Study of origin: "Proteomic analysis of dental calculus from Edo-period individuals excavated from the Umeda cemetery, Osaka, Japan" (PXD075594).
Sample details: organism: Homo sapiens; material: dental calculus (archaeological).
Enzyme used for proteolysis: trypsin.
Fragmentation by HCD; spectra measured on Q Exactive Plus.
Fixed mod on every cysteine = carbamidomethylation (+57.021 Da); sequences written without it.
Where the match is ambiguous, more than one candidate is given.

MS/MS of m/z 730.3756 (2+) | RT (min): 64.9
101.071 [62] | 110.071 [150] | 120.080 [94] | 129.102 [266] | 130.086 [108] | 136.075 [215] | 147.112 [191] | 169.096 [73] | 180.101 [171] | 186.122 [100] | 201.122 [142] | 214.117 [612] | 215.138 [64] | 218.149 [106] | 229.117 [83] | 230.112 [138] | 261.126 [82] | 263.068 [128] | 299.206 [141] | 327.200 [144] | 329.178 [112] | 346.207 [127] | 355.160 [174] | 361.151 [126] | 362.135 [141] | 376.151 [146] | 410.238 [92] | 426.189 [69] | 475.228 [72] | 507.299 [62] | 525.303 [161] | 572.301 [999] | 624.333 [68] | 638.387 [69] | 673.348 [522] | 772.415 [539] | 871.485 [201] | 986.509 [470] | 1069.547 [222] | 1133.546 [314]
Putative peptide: GGVIM[Oxidation]DVVTPEQAK, secure
Error: -1.5 ppm; Cleavages seen: 10 of 13; Measured neutral mass: 1458.737 Da; Residues the ladder does not order: G1-V3, P10-E11
Assigned peaks: 101.071: imm(Q), 129.102: y1-H2O, 130.086: y1-NH3, 147.112: y1, 186.122: a3, 201.122: y2-NH3, 214.117: b3, 218.149: y2, 261.126: int(IM[Oxidation]), 263.068: int(M[Oxidation]D), 299.206: a4, 327.200: b4, 329.178: y3-NH3, 346.207: y3, 355.160: int(PEQ), 362.135: int(M[Oxidation]DV), 376.151: int(IM[Oxidation]D), 410.238: b5-CH4SO, 572.301: y5, 624.333: b7-CH4SO, 673.348: y6, 772.415: y7, 871.485: y8, 986.509: y9, 1069.547: y10-CH4SO, 1133.546: y10